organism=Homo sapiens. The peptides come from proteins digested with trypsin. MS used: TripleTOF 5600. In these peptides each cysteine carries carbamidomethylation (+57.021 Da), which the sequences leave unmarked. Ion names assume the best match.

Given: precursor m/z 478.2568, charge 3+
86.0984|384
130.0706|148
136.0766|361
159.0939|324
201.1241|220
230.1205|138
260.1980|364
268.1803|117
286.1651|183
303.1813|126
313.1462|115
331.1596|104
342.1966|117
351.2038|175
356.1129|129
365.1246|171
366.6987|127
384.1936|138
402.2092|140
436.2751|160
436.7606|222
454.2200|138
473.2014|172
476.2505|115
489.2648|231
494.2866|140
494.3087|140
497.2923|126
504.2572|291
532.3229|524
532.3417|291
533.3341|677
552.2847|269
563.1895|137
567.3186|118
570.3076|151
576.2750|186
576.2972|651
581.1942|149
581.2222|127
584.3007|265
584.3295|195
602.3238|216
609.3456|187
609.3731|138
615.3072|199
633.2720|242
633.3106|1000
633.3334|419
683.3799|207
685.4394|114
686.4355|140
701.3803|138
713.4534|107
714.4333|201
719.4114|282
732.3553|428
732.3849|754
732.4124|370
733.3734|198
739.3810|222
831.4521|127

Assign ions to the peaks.
- 86.0984: L/I immonium
- 260.1980: y2
- 313.1462: b3-H2O
- 331.1596: b3
- 366.6987: y6^2
- 384.1936: b4-H2O
- 504.2572: y4
- 584.3007: b6-H2O
- 602.3238: b6
- 615.3072: y5-H2O
- 633.3106: y5
- 683.3799: b7-H2O
- 701.3803: b7
- 732.3849: y6
- 831.4521: y7

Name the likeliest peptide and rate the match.
TQTAISVVEEDLK (confidence 99%)

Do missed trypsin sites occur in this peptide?
Missed sites: 0.

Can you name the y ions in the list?
y2, y4, y5, y6 and y7.

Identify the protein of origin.
Transport and Golgi organization protein 1 homolog (MIA3, Q5JRA6), residues 1460 to 1472.

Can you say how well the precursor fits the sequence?
That is an error of +2.0 ppm, since the calculated m/z is 478.2558.